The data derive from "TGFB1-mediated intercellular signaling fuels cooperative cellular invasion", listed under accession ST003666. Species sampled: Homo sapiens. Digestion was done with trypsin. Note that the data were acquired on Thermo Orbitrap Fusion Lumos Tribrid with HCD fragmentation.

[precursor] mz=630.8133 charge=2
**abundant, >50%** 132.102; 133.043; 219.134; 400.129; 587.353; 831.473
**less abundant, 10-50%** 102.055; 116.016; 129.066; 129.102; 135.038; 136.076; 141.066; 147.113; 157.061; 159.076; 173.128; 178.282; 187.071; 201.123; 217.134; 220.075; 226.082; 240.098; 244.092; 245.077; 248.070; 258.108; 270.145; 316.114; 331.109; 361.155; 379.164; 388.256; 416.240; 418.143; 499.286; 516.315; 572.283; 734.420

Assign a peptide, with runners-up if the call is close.
ADENPFAQGALK
P(correct): 99%

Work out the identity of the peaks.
{"147.113": "y1", "388.256": "y4", "516.315": "y5", "587.353": "y6", "734.420": "y7", "831.473": "y8", "416.240": "y8^2", "187.071": "b2", "316.114": "b3", "129.102": "y1-H2O", "499.286": "y5-NH3", "159.076": "a2", "572.283": "int PFAQGA", "102.055": "immonium E"}